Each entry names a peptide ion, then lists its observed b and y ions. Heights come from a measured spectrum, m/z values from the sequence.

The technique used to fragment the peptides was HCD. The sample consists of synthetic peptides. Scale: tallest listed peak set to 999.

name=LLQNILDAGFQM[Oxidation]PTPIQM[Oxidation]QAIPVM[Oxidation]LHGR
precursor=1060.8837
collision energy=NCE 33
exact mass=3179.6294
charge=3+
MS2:
    825.44 (999) y7
    469.28 (316) b4
    227.18 (257) b2
    175.12 (235) y1
    232.14 (231) y2
    582.36 (168) b5
    1137.62 (140) y10
    938.52 (137) y8
    938.53 (137) b9
    1622.85 (124) y14
    355.23 (112) b3
$$$$

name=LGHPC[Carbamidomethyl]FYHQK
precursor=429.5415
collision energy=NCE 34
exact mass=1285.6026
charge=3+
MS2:
    979.45 (999) y7
    412.23 (917) y3
    308.17 (735) b3
    882.39 (573) y6
    490.23 (463) y7²⁺
    147.11 (441) y1
    575.29 (407) y4
    722.36 (386) y5
    275.17 (356) y2
    171.11 (324) b2
    565.26 (137) b5
    288.15 (131) y4²⁺
    712.32 (100) b6
    206.62 (96) y3²⁺
    441.70 (53) y6²⁺
    875.39 (51) b7
    405.22 (48) b4
    587.27 (46) y9²⁺
    361.68 (27) y5²⁺
$$$$

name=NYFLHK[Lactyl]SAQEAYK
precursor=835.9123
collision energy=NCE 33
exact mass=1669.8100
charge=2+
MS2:
    425.18 (999) b3
    278.11 (707) b2
    1133.56 (692) y9
    796.38 (614) y7
    996.50 (601) y8
    147.11 (521) y1
    310.18 (488) y2
    567.28 (488) y9²⁺
    381.21 (330) y3
    675.32 (267) b5
    1246.64 (246) y10
    875.44 (245) b6
    1290.61 (207) b10
    1361.65 (207) b11
    709.35 (193) y6
    1033.51 (181) b8
    510.26 (179) y4
    697.36 (159) y11²⁺
    962.47 (153) b7
    1393.71 (142) y11
    1161.57 (133) b9
    623.82 (95) y10²⁺
    638.31 (95) y5
    538.27 (49) b4
    581.29 (47) b9²⁺
    645.81 (43) b10²⁺
    517.26 (42) b8²⁺
$$$$

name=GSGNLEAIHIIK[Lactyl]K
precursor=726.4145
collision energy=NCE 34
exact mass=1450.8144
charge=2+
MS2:
    347.23 (999) y2
    1023.62 (994) y8
    710.46 (898) y5
    894.58 (847) y7
    460.31 (569) y3
    147.11 (445) y1
    823.54 (431) y6
    573.40 (414) y4
    992.52 (360) b10
    879.43 (347) b9
    1136.70 (328) y9
    316.13 (313) b4
    1105.60 (247) b11
    429.21 (220) b5
    145.06 (217) b2
    568.86 (179) y9²⁺
    1305.72 (128) b12
    654.39 (115) y11²⁺
    625.88 (92) y10²⁺
    512.31 (87) y8²⁺
    742.37 (83) b8
    447.79 (64) y7²⁺
    629.29 (61) b7
    1250.75 (58) y10
    1307.77 (43) y11
    697.90 (40) y12²⁺
    558.25 (30) b6
    202.08 (29) b3
$$$$

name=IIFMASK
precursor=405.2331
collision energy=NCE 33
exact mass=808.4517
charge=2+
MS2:
    583.29 (999) y5
    305.18 (911) y3
    234.14 (835) y2
    147.11 (758) y1
    436.22 (539) y4
    696.37 (258) y6
    227.18 (181) b2
$$$$

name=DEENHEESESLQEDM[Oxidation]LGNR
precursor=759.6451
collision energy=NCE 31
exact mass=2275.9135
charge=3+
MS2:
    175.12 (999) y1
    850.37 (503) y7
    978.43 (302) y8
    1099.38 (274) b9
    245.08 (273) b2
    459.27 (246) y4
    346.18 (216) y3
    654.30 (210) y11²⁺
    1186.41 (191) b10
    883.31 (187) b7
    606.30 (186) y5
    721.33 (176) y6
    762.34 (147) y13²⁺
    625.22 (134) b5
    1299.50 (123) b11
    289.16 (123) y2
    754.26 (115) b6
    836.32 (104) b14²⁺
    1427.56 (79) b12
    442.16 (55) b7²⁺
    489.72 (54) y8²⁺
    970.34 (44) b8
    593.71 (34) b10²⁺
    313.11 (18) b5²⁺
    1091.52 (17) y9
$$$$

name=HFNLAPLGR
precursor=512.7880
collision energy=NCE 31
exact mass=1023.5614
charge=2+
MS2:
    513.31 (999) y5
    740.44 (370) y7
    285.13 (311) b2
    887.51 (271) y8
    442.28 (144) y4
    175.12 (98) y1
    626.40 (68) y6
    399.18 (61) b3
    583.30 (36) b5
    232.14 (18) y2
    793.44 (10) b7
    444.26 (9) y8²⁺
    345.22 (4) y3
    850.46 (1) b8
    221.64 (1) y4²⁺
    340.68 (1) b6²⁺
$$$$